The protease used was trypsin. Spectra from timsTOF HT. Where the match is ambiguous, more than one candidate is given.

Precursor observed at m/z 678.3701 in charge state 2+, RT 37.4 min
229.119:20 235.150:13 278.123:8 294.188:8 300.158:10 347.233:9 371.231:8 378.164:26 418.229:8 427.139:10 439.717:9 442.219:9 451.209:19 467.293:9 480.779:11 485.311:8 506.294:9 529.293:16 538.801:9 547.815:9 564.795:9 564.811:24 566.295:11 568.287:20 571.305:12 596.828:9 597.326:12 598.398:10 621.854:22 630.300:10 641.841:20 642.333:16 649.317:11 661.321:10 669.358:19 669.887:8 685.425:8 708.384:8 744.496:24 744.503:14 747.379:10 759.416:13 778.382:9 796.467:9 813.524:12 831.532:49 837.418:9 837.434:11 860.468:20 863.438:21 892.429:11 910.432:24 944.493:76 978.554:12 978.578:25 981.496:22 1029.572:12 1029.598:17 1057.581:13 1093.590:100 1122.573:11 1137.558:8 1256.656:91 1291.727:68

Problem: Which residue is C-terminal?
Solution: That is lysine (K).

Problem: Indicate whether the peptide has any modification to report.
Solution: Yes, it bears oxidation on M4.

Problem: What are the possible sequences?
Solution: VYDM[+15.9949]SGKLVISK
Confidence: 99%

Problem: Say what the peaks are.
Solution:
347.233: y3
378.164: b3
480.779: y9-H2O²⁺
669.358: prec-H2O²⁺
744.496: y7
813.524: y8-H2O
831.532: y8
892.429: b8-H2O
910.432: b8
978.554: y9
1029.598: y10-CH4SO
1093.590: y10
1122.573: b10
1256.656: y11

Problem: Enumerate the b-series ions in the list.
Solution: b3, b8 and b10.

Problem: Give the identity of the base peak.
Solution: m/z 1093.590 is due to y10, that is, the last 10 residues (DMSGKLVISK), charge 1+.